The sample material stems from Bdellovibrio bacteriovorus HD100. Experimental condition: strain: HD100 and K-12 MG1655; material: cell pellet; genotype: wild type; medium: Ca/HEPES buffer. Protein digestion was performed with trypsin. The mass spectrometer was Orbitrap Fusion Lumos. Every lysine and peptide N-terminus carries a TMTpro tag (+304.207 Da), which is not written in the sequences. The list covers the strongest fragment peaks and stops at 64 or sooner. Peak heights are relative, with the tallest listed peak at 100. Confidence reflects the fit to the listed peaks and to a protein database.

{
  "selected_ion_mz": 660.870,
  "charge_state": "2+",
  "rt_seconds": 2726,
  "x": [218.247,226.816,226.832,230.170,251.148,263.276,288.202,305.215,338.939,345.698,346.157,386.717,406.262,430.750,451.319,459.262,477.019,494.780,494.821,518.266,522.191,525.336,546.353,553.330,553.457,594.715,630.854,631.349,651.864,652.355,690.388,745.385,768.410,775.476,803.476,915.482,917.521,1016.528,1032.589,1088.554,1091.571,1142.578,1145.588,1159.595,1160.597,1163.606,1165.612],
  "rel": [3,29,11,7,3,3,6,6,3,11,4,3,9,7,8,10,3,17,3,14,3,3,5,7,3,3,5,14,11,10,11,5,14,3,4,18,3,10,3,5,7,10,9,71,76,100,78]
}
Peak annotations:
518.266  y6
631.349  y7
768.410  y8
915.482  y9
406.262  b1
553.330  b2
690.388  b3
803.476  b4
430.750  b5++
917.521  b6
459.262  b6++
494.780  b7++
525.336  a2
775.476  a4
651.864  precursor-H2O++
652.355  precursor-NH3++
305.215  whole tag
Best match: TFHLGGAASR, low or TFHIGGAASR, low
These differ only by I and L, which have the same mass.
Neutral mass: 1319.725 Da